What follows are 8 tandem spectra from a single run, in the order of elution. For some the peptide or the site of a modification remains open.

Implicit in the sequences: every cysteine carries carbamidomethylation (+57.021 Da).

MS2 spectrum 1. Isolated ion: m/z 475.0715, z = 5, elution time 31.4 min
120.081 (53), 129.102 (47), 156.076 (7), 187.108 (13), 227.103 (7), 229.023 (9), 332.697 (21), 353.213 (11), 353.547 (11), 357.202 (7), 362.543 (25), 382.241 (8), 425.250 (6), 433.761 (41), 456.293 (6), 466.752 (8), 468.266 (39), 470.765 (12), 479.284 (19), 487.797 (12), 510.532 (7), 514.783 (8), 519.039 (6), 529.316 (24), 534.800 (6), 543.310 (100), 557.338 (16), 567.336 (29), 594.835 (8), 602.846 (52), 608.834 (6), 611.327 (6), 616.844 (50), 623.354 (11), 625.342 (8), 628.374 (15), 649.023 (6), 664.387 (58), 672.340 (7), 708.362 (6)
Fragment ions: 187.108 y2, 456.293 y4, 557.338 y5, 628.374 y6, 433.761 b9++, 623.354 b13++, 425.250 b9-NH3++
Match: KIATPRGAAPPGQKGQANATRIPA - good, 90%
Calculated mass: 2370.3244 Da | Matched intensity: 14% | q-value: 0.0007

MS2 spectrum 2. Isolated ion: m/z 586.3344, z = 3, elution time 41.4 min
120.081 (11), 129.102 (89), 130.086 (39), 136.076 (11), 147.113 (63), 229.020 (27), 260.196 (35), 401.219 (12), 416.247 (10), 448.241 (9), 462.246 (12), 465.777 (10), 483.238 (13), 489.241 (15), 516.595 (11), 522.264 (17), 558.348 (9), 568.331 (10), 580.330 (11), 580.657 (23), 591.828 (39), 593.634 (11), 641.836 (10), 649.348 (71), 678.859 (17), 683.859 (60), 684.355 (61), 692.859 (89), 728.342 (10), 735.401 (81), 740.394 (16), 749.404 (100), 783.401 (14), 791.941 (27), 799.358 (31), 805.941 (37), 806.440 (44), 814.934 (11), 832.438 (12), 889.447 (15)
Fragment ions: 147.113 y1, 260.196 y2, 591.828 b10++, 649.348 b11++, 692.859 b12++, 749.404 b13++, 805.941 b14++, 129.102 y1-H2O, 130.086 y1-NH3, 806.440 y14-NH3++, 683.859 b12-H2O++, 684.355 b12-NH3++, 740.394 b13-H2O++, 580.330 precursor-H2O+++, 580.657 precursor-NH3+++
Match: KRIARELAEDDSILK - good, 90%
Calculated mass: 1755.9843 Da | Matched intensity: 65% | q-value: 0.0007

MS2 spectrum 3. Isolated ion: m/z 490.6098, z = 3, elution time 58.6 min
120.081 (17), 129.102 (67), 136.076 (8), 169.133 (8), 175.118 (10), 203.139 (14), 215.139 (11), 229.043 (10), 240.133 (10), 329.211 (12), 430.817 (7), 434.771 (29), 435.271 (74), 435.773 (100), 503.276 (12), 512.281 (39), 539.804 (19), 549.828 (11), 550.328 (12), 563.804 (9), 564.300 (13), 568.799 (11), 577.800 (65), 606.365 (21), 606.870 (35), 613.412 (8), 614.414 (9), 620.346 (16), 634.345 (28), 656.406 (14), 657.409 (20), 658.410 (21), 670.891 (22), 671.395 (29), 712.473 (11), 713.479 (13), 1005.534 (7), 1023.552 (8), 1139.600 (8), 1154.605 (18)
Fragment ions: 203.139 y2, 1023.552 b10, 512.281 b10++, 1154.605 b11, 577.800 b11++, 634.345 b12++, 1005.534 b10-H2O, 503.276 b10-H2O++, 568.799 b11-H2O++
Match: KPSERVPGATMLLA - tentative, 60%

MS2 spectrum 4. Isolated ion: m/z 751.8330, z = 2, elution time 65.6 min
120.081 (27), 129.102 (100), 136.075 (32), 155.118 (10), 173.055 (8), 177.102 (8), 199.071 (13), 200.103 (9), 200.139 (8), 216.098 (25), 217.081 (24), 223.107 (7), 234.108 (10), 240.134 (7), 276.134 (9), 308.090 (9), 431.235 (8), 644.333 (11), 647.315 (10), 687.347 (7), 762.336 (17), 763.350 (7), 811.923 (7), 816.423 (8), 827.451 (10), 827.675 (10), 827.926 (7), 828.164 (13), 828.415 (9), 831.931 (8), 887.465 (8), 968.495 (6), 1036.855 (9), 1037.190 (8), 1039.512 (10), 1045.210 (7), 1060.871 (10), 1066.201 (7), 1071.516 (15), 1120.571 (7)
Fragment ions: 308.090 y2, 240.134 b2-NH3, 120.081 Imm-F
Match: KQFLDFGSSNACE - tentative, 60%

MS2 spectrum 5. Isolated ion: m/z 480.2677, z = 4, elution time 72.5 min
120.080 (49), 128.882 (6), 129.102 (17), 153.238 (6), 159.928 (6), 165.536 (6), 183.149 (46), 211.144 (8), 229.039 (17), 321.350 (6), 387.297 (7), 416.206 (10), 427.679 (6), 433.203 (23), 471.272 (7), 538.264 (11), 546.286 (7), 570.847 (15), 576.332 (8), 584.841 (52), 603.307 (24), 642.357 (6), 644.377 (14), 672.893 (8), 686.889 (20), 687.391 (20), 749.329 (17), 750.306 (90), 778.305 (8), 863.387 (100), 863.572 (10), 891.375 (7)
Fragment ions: 433.203 y3, 546.286 y4, 603.307 y5, 642.357 b5, 584.841 b10++, 686.889 b12++, 576.332 b10-NH3++, 120.080 Imm-F, 687.391 b12++ M+1
Match: KRELDRLLSGFGLERE - good, 90%
Calculated mass: 1917.0432 Da | Matched intensity: 33% | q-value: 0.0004

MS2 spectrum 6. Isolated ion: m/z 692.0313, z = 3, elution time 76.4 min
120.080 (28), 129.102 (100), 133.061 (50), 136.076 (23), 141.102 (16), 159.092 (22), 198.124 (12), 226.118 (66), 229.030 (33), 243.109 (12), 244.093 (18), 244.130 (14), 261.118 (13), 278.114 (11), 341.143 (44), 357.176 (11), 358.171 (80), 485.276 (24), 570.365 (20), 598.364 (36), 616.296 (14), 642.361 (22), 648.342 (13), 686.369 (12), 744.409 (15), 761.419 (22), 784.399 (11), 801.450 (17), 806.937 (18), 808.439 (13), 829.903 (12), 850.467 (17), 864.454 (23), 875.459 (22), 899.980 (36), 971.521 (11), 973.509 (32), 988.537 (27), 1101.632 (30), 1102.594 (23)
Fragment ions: 133.061 y1, 261.118 y2, 358.171 y3, 973.509 y16++, 244.130 b2, 485.276 b4, 598.364 b5, 761.419 b6, 875.459 b7, 988.537 b8, 1101.632 b9, 744.409 b12++, 808.439 b13++, 971.521 b16++, 243.109 y2-H2O, 244.093 y2-NH3, 341.143 y3-NH3, 648.342 y11-H2O++, 226.118 b2-H2O, 570.365 a5, 686.369 precursor-NH3+++, 278.114 internal-YN, 357.176 internal-DQL, 136.076 Imm-Y
Match: KDQLIYNLLKEEQTPQN - firm, 99%
Calculated mass: 2073.0742 Da | Matched intensity: 60% | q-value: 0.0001

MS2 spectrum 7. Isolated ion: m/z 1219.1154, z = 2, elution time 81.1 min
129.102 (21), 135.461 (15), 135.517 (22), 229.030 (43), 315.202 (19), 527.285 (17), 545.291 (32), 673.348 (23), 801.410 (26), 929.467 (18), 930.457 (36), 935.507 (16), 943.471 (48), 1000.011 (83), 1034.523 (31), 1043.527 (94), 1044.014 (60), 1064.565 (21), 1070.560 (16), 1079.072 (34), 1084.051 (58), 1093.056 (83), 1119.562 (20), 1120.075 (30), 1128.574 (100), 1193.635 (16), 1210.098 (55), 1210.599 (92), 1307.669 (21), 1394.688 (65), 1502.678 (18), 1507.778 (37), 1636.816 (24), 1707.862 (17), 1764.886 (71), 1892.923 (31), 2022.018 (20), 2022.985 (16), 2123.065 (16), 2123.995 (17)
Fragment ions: 1064.565 y9, 1193.635 y10, 1307.669 y11, 1394.688 y12, 1507.778 y13, 1636.816 y14, 1707.862 y15, 1764.886 y16, 1892.923 y17, 2022.018 y18, 2123.065 y19, 315.202 b3, 545.291 b5, 673.348 b6, 801.410 b8, 930.457 b9, 1043.527 b10, 1502.678 b14, 943.471 b17++, 1000.011 b18++, 1093.056 b20++, 1128.574 b21++, 527.285 b5-H2O, 1034.523 b19-H2O++, 1084.051 b20-H2O++, 1119.562 b21-H2O++, 1120.075 b21-NH3++, 1210.098 precursor-H2O++, 1210.599 precursor-NH3++
Match: KSVTEQGAELSNEERNLLSVAY - firm, 99%
Calculated mass: 2436.2132 Da | Matched intensity: 81% | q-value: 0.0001

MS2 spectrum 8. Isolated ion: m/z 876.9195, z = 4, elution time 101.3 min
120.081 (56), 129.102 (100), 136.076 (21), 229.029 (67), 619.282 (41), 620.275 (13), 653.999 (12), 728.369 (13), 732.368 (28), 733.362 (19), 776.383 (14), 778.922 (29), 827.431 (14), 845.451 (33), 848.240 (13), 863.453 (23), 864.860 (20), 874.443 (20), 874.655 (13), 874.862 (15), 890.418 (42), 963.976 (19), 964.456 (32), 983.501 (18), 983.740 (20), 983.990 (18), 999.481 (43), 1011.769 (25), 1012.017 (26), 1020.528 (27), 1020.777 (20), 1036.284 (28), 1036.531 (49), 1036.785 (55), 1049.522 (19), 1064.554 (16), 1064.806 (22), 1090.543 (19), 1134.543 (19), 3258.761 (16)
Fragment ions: 619.282 y6, 732.368 y7, 845.451 y8, 1090.543 y10, 890.418 b16++, 999.481 b18++, 1134.543 b21++, 120.081 Imm-F, 136.076 Imm-Y
Match: KPCCYIFPGGRGDSALFAVNGFNMLINGGSER - tentative, 60%

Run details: organism=Homo sapiens. The sample: material: frontal cortex; clinical group: Alzheimer's disease. The protease here was Lys-N. Run on Orbitrap Eclipse, fragmented with HCD.